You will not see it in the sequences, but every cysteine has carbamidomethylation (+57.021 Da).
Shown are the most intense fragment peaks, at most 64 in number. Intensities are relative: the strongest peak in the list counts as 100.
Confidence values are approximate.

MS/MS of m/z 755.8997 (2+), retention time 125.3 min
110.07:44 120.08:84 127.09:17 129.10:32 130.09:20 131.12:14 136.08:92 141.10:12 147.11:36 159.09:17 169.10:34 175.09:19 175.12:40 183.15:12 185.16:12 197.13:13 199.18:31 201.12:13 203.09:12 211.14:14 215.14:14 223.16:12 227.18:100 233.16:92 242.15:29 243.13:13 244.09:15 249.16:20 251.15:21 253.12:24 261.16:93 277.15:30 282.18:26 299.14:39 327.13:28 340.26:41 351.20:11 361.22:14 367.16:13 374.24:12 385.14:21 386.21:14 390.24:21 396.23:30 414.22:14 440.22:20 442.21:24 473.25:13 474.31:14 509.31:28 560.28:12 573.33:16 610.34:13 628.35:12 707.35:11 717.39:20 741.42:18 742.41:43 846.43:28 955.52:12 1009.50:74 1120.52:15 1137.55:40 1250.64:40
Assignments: 120.08: imm F, 136.08: imm Y, 175.12: y1, 233.16: a2, 261.16: b2, 361.22: y3, 374.24: b3, 474.31: y4, 560.28: y9-H2O^2, 717.39: y6, 846.43: y7, 1009.50: y8, 1120.52: y9-NH3, 1137.55: y9, 1250.64: y10
Assignment: IFLQYENELSVR 0.99
PTMs: none | Chemical formula: C69H107N17O21 | Precursor error: +1.4 ppm | Intensity explained: 38% | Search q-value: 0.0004 | Source protein: PX domain-containing protein (snx-6, D9PTP5) | Organism: Caenorhabditis elegans | Measured neutral mass: 1509.785 Da | Order not shown by the fragments: I1-F2, N7-E8, S10-V11

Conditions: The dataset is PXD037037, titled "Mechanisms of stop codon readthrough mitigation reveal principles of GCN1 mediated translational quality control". The study covers Caenorhabditis elegans and Homo sapiens. Worm lysates were used for GFP-Trap or UV-crosslinked biotinylated-probe mRNA pull-down. Bound proteins were digested on-bead with the iST kit (trypsin) and measured label-free on a Q Exactive HF. Enzyme used for proteolysis: trypsin. Fragmentation: HCD; instrument: Q Exactive HF.